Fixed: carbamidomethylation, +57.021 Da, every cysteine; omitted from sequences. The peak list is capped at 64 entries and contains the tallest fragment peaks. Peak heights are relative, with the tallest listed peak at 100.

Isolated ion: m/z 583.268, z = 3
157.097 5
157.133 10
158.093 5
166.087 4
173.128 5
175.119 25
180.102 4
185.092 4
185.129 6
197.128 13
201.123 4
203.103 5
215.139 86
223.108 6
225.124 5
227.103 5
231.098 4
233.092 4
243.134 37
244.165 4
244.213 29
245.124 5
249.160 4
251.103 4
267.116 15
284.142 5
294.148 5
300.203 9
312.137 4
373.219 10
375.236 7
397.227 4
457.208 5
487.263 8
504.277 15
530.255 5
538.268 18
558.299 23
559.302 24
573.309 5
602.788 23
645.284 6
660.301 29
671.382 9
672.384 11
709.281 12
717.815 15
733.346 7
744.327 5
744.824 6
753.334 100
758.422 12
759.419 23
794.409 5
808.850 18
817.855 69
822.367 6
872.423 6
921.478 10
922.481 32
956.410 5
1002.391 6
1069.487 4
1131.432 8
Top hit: IEADDEWRNDELSR, near certain, 99%
Mods: none | Chemical formula: C72H110N22O29 | Monoisotopic mass: 1746.7809 Da | Backbone bonds with an ion: 10 of 13 | Protein: Uncharacterized protein (EHI_114330, C4M8M8) | Position in protein: 189-202 | Organism: Entamoeba histolytica | Neutral mass: 1746.782 Da
Fragment assignments:
158.093 y1-NH3
173.128 internal LS-CO
175.119 y1
201.123 internal LS
215.139 a2
225.124 b2-H2O
243.134 b2
245.124 y2-NH3
375.236 y3
504.277 y4
538.268 y8++
602.788 y9++
660.301 y10++
717.815 y11++
733.346 y6
744.327 y12-H2O++
744.824 y12-NH3++
753.334 y12++
808.850 y13-H2O++
817.855 y13++
872.423 y7-NH3
Probably mixed in: EIYSIANPTR, charge 2, m/z 582.31; its peaks: y3 373.219, y4 487.263, y5 558.299, y6 671.382, y8 921.478

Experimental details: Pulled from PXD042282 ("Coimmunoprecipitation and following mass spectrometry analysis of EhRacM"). Source species: Entamoeba histolytica HM-1:IMSS. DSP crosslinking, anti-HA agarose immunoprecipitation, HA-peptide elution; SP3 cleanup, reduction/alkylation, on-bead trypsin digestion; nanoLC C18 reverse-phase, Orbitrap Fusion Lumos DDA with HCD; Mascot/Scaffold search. The proteins underwent trypsin digestion. Recorded on Orbitrap Fusion Lumos.